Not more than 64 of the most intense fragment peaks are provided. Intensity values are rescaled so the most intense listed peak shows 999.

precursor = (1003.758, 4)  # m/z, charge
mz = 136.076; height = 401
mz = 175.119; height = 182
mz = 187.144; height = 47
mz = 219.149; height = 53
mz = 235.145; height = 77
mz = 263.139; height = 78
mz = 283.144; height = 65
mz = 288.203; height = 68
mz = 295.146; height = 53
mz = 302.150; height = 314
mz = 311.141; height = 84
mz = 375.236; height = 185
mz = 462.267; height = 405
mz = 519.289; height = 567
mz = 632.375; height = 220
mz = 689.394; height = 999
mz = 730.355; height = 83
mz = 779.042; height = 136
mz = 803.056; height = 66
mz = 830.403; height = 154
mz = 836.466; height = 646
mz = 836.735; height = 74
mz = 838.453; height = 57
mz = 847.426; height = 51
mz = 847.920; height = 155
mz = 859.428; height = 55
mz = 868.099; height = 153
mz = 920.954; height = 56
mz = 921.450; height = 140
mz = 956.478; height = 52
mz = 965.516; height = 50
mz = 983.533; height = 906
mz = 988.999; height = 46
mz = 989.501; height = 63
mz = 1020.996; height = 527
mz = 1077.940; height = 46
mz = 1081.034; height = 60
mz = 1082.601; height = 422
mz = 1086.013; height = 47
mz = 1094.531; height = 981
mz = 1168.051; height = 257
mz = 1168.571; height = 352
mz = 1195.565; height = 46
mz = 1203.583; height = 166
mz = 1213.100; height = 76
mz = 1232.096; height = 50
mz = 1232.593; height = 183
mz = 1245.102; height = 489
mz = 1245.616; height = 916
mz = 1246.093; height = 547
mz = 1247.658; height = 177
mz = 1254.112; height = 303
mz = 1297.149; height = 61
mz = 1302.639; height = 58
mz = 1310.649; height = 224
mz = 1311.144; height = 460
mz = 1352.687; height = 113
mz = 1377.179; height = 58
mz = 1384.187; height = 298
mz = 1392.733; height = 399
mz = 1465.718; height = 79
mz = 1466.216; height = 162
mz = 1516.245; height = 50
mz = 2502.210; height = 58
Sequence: no confident match
Observed mass: 4011.003 Da

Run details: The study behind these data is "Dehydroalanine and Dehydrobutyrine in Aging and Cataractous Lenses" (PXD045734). The origin of the sample is Homo sapiens. Recorded for this sample: material: lens fiber cells; extract: urea-insoluble fraction; lens region: cortex. The digesting enzyme was trypsin. The instrument in this experiment was Q Exactive; ions were fragmented by HCD.